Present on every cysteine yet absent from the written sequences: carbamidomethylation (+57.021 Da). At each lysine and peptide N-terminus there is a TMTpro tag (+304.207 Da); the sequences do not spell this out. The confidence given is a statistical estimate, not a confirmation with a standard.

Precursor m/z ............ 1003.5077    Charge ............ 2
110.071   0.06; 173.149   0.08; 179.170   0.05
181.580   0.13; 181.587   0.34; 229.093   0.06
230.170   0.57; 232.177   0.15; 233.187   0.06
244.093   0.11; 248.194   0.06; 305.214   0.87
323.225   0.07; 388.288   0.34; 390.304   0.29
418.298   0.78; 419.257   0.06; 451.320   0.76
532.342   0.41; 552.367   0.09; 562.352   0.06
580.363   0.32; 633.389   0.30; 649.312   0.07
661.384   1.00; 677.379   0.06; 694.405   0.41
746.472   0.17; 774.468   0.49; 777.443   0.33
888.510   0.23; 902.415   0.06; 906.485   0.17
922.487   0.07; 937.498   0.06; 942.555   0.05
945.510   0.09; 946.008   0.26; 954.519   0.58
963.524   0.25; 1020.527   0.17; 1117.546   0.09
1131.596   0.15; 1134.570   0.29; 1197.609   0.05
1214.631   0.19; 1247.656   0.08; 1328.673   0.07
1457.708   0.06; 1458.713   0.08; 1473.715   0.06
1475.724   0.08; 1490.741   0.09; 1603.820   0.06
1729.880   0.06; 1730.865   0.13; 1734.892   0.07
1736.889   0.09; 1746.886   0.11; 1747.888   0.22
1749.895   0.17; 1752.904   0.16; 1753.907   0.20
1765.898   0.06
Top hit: LNEINNET[Phospho]NEK
Confidence in the match: 0.99
Also possible: n/a
Modifications: phosphorylation on T8
Theoretical neutral mass: 2005.0014 Da
Mass error: -0.3 ppm
Matched intensity: 65%
Bond coverage: 9 of 10
Observed mass: 2005.001 Da
Order not fixed by the main ion series: N6-E7
What each peak is: [(661.384, "b3"), (305.214, "whole tag"), (418.298, "b1"), (451.320, "y1"), (954.519, "precursor-H3PO4++"), (774.468, "b4"), (694.405, "y3"), (532.342, "b2"), (777.443, "y4-H3PO4"), (580.363, "y2"), (633.389, "a3"), (1134.570, "y7-H3PO4"), (390.304, "a1"), (888.510, "b5"), (1214.631, "b8-H3PO4"), (746.472, "a4"), (906.485, "y5-H3PO4"), (1020.527, "y6-H3PO4"), (1131.596, "b7"), (244.093, "internal NE"), (1490.741, "y10-H3PO4"), (1458.713, "b10-H3PO4 isotope"), (1247.656, "y8-H3PO4"), (1328.673, "b9-H3PO4"), (229.093, "internal NN"), (677.379, "y3-NH3"), (562.352, "y2-H2O"), (1457.708, "b10-H3PO4")]

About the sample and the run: Origin (species): Plasmodium falciparum 3D7. Sample conditions: strain: 3D7; material: schizonts; treatment: compound 2 for 2 h then washout for 15 min; extract: phosphopeptides (SMOAC TiO2 and Fe-NTA), high pH reversed-phase fraction; tmt mix: PKG-GFP control, pkg T695A and pkg T695E lines (rapamycin treated), 3 biological x 2 technical replicates; fraction: 4. The proteins had been digested by trypsin. Instrument: Orbitrap Eclipse (fragmentation by HCD).